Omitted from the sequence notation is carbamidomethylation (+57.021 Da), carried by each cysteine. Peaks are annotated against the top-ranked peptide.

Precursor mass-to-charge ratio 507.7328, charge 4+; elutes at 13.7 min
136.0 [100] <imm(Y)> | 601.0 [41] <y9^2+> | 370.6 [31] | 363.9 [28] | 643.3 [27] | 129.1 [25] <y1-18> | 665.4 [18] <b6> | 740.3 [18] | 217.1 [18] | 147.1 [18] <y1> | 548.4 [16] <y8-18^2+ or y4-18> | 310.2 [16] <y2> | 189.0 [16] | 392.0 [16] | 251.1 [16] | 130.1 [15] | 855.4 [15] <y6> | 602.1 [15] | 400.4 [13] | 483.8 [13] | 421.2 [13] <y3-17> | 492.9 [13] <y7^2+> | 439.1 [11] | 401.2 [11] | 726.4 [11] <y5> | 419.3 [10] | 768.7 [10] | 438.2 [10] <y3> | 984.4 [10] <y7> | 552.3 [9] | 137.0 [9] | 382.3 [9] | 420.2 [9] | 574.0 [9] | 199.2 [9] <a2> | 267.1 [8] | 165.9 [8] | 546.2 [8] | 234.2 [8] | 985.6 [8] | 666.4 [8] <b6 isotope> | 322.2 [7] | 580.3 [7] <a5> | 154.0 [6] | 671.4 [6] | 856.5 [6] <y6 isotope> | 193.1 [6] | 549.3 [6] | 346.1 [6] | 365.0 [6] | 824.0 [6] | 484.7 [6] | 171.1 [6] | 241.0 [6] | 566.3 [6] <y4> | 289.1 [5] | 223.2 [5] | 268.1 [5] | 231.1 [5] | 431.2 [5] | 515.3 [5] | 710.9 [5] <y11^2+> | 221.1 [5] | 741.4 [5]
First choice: IIHEDGYSEEECKQYK (98%)
Error: +3.9 ppm
Matched intensity: 43%
Backbone bonds with an ion: 10 of 15
Neutral mass: 2026.902 Da
Residues the ladder does not order: I1-D5, S8-E9

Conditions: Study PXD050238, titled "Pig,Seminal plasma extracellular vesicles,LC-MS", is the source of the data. Biological source: Sus scrofa domesticus. The sample: strain: Yorkshire; material: seminal plasma extracellular vesicles; extract: ultracentrifugation-isolated vesicles, urea lysis, FASP trypsin digest. The peptides come from proteins digested with trypsin. Spectra from Orbitrap Fusion, fragmentation method HCD. Low-resolution MS/MS; allow 0.5 m/z on fragment masses.